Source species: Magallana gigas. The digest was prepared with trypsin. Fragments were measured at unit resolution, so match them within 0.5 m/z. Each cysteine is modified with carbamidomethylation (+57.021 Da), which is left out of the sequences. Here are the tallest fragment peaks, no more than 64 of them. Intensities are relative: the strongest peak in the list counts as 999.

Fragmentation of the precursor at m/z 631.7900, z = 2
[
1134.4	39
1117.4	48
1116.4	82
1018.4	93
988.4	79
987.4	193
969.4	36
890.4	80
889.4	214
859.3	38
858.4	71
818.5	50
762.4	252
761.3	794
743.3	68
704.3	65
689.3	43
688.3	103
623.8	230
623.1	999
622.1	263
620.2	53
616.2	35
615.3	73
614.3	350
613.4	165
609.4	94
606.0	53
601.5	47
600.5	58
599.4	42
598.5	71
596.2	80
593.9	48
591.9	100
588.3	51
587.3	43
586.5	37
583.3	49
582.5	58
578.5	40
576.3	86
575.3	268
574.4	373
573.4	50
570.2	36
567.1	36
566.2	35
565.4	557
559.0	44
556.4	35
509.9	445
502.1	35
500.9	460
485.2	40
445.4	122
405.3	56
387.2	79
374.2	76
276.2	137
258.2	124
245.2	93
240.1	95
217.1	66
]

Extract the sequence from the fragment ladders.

Precursor at m/z 631.7900 and 2+, hence neutral mass 1261.565 Da.

y series, read from the C-terminus, beginning at water plus a proton (19.018):
y2 276.2: +257.2 = a mass that would fit A + W, or C(+57.02) + P, or E + K/Q, or R + T
y3 405.3: +129.1 = E
y5 575.3: +170.0 = a mass that would fit A + V, or G + L/I
y6 704.3: +129.0 = E
y7 761.3: +57.0 = G
y8 889.4: +128.1 = K/Q
y9 1018.4: +129.0 = E
What remains between the final y ion and the whole peptide (MH+)? 244.2 = a mass that would fit D + E, or F + P, or L/I + M, or M(+15.99) + P

The b series goes from the N-terminus, and its starting value is a proton (1.007):
b2 245.2: +244.2 = a mass that would fit D + E, or F + P, or L/I + M, or M(+15.99) + P
b3 374.2: +129.0 = E
b? 688.3: +314.1 = a mass that would fit K/Q + W
b? 858.4: +170.1 = a mass that would fit A + V, or G + L/I
b? 987.4: +129.0 = E
b? 1116.4: +129.0 = E
Interval from the last b ion to the full peptide (MH+ less H2O): 128.2 = K/Q

So far the sequence reads [244.2 Da]E(K/Q)GE[170.1 Da]EE(K/Q), with masses in place of the unread parts.

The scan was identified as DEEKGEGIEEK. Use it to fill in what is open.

DE accounts for the 244.2 gap (calc. 244.070).
GI accounts for the 170.1 gap (calc. 170.106).
Peptide mass: 1261.567 Da (calculated).

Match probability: 0.99
Assignments:
precursor-H2O++ 623.1
y7 761.3
y10-H2O++ 565.4
y9-H2O++ 500.9
y9++ 509.9
y10++ 574.4
y5 575.3
y7 M+1 762.4
precursor-NH3++ 623.8
y8 889.4
b9 987.4
y2 276.2
y2-H2O 258.2
y8++ 445.4
b6 688.3
y9 1018.4
b2 245.2
y5 M+1 576.3
b10 1116.4
y8 M+1 890.4
y3-H2O 387.2
b9 M+1 988.4
b3 374.2
b8 858.4
y7-H2O 743.3
a2 217.1
y6 704.3
y3 405.3
b10 M+1 1117.4
b6 M+1 689.3
b4-NH3 485.2
b8 M+1 859.3
b9-H2O 969.4